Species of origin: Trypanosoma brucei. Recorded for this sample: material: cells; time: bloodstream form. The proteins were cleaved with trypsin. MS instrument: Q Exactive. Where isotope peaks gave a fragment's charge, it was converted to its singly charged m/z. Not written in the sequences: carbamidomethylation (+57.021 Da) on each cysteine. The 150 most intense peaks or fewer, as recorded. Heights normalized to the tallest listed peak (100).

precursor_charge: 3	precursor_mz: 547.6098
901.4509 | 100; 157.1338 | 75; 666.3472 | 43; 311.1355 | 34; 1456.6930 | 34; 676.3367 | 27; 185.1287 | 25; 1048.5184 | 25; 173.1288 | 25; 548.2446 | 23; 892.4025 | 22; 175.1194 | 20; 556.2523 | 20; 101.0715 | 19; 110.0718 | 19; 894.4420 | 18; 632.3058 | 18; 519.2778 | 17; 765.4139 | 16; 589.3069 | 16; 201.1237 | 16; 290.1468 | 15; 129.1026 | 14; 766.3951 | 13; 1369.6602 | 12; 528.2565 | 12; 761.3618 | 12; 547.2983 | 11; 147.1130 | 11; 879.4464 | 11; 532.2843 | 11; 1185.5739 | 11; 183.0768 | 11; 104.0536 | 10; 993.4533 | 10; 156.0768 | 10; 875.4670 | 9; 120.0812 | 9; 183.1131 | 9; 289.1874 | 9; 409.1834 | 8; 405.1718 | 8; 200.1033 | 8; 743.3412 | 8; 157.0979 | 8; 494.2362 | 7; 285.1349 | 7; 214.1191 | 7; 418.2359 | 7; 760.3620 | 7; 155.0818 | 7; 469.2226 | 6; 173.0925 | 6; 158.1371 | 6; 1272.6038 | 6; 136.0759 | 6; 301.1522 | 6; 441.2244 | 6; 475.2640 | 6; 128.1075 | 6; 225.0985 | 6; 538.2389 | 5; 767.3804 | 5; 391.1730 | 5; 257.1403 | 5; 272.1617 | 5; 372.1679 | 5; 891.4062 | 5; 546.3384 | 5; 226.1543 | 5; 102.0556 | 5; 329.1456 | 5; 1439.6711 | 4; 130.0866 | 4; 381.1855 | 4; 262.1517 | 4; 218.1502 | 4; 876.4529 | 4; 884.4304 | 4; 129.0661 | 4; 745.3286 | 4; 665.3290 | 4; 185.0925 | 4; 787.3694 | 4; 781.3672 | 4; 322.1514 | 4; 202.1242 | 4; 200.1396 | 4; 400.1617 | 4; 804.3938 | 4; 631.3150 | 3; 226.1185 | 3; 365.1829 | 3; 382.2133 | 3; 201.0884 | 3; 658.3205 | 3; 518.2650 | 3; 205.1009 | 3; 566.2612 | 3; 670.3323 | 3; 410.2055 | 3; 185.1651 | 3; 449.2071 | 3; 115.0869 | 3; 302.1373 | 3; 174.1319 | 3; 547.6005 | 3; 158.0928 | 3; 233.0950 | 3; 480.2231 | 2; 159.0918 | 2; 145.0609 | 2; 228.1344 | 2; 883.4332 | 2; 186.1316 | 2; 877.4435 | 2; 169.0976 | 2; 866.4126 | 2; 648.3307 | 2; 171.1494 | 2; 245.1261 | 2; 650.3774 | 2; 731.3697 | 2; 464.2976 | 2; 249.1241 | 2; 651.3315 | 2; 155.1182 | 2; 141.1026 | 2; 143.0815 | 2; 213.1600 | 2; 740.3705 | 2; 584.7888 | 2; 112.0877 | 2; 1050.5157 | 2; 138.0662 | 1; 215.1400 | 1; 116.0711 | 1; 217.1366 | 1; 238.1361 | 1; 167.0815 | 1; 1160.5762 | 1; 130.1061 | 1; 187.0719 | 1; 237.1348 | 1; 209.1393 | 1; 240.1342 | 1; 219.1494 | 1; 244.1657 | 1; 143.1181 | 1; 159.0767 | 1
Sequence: AISPSHFPQSGGGGVSR (99%)
Elemental formula: C70H109N23O23
Calculated monoisotopic mass: 1639.8067 Da
Intensity explained: 42%
Backbone bonds with an ion: 14 of 16
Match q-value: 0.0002
Order taken from the database: A1-I2, G14-V15
Assigned peaks: 101.07 (Q immonium) | 110.07 (H immonium) | 112.09 (R-NH3 immonium) | 120.08 (F immonium) | 157.13 (a2) | 158.09 (y1-NH3) | 158.14 (a2 isotope) | 175.12 (y1) | 185.13 (b2) | 186.13 (b2 isotope) | 214.12 (int GGV) | 238.14 (y5 2+) | 244.17 (a3) | 245.13 (y2-NH3) | 262.15 (y2) | 272.16 (b3) | 301.15 (int GGVS) | 322.15 (int PSH) | 372.17 (int SHF) | 409.18 (int SPSH) | 418.24 (y4) | 469.22 (int PSHF) | 475.26 (y5) | 532.28 (y6) | 589.31 (y7) | 658.32 (y8-H2O) | 676.34 (y8) | 740.37 (b7) | 787.37 (y9-NH3) | 804.39 (y9) | 883.43 (y10-H2O) | 884.43 (y10-NH3) | 901.45 (y10) | 1048.52 (y11) | 1185.57 (y12) | 1272.60 (y13) | 1369.66 (y14) | 1439.67 (y15-NH3) | 1456.69 (y15)